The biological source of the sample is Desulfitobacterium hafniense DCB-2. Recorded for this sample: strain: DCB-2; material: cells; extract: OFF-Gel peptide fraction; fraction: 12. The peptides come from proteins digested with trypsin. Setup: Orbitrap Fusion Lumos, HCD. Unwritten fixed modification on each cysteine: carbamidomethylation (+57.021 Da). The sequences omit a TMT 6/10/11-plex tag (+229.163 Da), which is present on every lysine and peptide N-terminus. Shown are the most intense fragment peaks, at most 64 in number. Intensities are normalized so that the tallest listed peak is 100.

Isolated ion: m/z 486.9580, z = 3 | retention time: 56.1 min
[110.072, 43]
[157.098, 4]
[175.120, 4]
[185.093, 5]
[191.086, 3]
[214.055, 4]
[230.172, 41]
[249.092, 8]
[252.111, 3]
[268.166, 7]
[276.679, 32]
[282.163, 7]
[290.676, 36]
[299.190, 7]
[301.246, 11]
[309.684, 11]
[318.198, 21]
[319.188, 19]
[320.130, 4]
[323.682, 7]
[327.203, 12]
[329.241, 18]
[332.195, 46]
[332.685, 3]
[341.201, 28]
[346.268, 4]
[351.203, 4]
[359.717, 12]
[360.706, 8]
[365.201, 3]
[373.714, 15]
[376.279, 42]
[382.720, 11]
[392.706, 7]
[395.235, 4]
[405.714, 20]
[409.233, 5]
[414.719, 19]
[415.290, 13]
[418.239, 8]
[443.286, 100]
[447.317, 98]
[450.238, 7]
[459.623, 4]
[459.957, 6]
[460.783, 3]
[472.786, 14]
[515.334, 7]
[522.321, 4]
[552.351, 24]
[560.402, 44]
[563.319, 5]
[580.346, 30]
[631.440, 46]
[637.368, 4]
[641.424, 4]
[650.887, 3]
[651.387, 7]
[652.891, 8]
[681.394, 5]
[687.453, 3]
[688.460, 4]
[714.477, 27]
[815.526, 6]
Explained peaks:
ion	m/z
y1 +K	376.279
y2 +A	447.317
y3 +L	560.402
y4 +A	631.440
b1 +V	329.241
b2 +N	443.286
b3 +H	580.346
b3 2+	290.676
b4 +T	681.394
b4 2+	341.201
b5 2+ +M[Oxidation]	414.719
b6 2+ +A	450.238
y5-CH4SO	714.477
y6-CH4SO	815.526
b3-NH3	563.319
b3-NH3 2+	282.163
b4-H2O 2+	332.195
b4-NH3 2+	332.685
b5-H2O 2+	405.714
a1	301.246
a2	415.290
a3	552.351
int. TM[Oxidation]	249.092
int. NH	252.111
int. TM[Oxidation]A	320.130
imm(H)	110.072
cleaved tag	230.172
Peptide matches: {"VNHTM[Oxidation]ALAK": 0.99}
Calculated monoisotopic mass: 1457.8430 Da
Bonds covered: 8 of 8
Species: Desulfitobacterium hafniense
Neutral mass: 1457.852 Da
Order not fixed by the main ion series: none